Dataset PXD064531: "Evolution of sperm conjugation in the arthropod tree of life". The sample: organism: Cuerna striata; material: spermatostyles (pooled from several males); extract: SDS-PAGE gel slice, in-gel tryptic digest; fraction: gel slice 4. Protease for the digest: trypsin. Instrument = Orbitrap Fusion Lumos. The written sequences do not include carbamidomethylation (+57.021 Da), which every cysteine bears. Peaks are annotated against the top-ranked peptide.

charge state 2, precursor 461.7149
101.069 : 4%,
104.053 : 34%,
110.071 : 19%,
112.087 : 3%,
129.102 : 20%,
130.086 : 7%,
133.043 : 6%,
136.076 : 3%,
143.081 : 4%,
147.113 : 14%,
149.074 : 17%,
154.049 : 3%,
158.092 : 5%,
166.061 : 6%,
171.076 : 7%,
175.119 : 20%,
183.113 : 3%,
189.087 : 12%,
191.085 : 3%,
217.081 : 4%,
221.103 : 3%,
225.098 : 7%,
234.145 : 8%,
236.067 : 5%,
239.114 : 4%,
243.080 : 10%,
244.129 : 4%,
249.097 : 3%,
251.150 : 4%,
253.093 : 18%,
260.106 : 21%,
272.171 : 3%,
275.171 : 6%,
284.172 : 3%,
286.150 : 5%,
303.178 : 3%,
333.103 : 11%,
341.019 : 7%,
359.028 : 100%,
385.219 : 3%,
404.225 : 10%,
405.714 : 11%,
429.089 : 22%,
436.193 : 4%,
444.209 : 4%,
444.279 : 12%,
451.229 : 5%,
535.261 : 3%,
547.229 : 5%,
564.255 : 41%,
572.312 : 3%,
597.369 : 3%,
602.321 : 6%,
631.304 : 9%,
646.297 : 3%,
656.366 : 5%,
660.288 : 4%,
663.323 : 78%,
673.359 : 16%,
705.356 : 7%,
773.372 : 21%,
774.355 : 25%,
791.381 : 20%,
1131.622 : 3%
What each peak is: {"y1 +R": 175.12, "y2 +Q": 303.18, "y3 +T": 404.23, "y4 +C": 564.26, "y5 +V": 663.32, "y6 +Q": 791.38, "b2 +MQ": 260.11, "y1-NH3": 158.09, "y2-NH3": 286.15, "y4-NH3": 547.23, "y5-NH3": 646.30, "y6-H2O": 773.37, "y6-NH3": 774.36, "b2-NH3": 243.08, "M immonium": 104.05, "R-NH3 immonium": 112.09, "C(cam) immonium": 133.04}
Peptide call: MQVCTQR - 0.99
PTMs: only the fixed ones; Theoretical neutral mass: 921.4161 Da; Precursor neutral mass: 921.415 Da; Residues the ladder does not order: none